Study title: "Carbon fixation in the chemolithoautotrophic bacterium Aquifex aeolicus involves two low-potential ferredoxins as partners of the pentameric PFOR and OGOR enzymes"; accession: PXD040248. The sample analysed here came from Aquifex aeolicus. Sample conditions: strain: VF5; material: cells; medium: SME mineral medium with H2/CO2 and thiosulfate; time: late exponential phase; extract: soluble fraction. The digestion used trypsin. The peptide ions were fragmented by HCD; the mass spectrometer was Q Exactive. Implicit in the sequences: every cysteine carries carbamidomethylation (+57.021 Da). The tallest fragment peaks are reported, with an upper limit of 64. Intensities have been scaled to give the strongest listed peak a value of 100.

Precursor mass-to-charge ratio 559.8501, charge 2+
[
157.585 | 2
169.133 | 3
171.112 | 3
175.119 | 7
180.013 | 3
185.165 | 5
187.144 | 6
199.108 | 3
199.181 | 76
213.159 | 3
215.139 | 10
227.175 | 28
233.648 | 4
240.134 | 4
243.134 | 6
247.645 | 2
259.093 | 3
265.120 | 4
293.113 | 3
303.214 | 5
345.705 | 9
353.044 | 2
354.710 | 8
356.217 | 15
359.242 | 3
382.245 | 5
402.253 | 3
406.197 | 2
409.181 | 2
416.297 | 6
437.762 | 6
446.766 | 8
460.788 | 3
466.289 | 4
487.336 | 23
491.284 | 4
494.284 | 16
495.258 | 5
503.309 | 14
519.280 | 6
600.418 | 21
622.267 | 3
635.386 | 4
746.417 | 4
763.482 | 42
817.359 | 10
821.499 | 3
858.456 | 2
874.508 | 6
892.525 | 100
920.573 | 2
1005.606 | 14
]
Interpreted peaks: {"y2 +RK": 303.214, "y3 +I": 416.297, "y4 +A": 487.336, "y5 +L": 600.418, "y6 +Y": 763.482, "y6++": 382.245, "y7 +E": 892.525, "y7++": 446.766, "y8 +I": 1005.606, "y8++": 503.309, "b2 +II": 227.175, "b3 +E": 356.217, "b4 +Y": 519.280, "y7-H2O": 874.508, "y7-H2O++": 437.762, "a2": 199.181, "a4": 491.284, "int. IE-CO": 215.139, "int. IE": 243.134, "int. EY-CO": 265.120, "int. EY": 293.113, "int. IEY": 406.197}
Best hit: IIEYLAIRK
Probability correct: 0.99
Modifications: none; Chemical formula: C53H91N13O13; Error: -0.3 ppm; Intensity explained: 75%; Cleavages seen: 7 of 8; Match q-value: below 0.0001; Protein match: Lon protease (lon, O66605); Protein positions: 346-354; Organism: Aquifex aeolicus; Measured neutral mass: 1117.686 Da; Order not fixed by the main ion series: R8-K9